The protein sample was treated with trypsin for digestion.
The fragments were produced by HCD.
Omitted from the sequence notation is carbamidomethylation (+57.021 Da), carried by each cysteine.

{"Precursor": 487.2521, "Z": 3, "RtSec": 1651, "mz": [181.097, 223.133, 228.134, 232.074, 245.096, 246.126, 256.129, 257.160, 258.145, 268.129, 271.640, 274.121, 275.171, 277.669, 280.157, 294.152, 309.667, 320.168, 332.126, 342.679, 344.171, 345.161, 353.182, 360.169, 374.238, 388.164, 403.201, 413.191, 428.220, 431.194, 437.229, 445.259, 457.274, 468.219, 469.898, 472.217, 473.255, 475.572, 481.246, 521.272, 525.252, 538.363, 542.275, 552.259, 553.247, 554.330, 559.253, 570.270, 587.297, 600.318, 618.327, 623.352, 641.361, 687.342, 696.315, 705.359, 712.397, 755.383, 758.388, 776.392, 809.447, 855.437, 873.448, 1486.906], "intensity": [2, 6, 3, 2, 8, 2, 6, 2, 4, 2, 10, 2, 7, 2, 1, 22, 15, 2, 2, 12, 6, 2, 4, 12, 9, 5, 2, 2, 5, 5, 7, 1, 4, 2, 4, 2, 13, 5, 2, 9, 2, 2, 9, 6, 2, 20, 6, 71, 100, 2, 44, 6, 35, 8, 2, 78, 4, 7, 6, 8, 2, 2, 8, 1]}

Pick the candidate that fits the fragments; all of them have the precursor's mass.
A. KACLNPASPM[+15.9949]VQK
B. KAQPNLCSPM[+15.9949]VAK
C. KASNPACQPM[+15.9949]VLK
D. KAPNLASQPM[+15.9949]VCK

KACLNPASPM[+15.9949]VQK, listed as A.

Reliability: 99%
Assignments:
275.17  y2
374.24  y3
521.27  y4
618.33  y5
309.67  y5^2+
705.36  y6
353.18  y6^2+
776.39  y7
873.45  y8
437.23  y8^2+
360.17  b3
473.26  b4
587.30  b5
294.15  b5^2+
342.68  b6^2+
755.38  b7
257.16  y2-18
258.15  y2-17
457.27  y4-64
554.33  y5-64
277.67  y5-64^2+
641.36  y6-64
687.34  y6-18
712.40  y7-64
758.39  y7-18
809.45  y8-64
855.44  y8-18
428.22  y8-18^2+
542.28  y10-17^2+
570.27  b5-17
445.26  a4
481.25  prec-18^3+
228.13  int. LN
232.07  int. AC
245.10  int. PM[+15.9949]
246.13  int. CL-28
256.13  int. PAS
274.12  int. CL
332.13  int. SPM[+15.9949]
345.16  int. ACL
388.16  int. CLN
431.19  int. SPM[+15.9949]V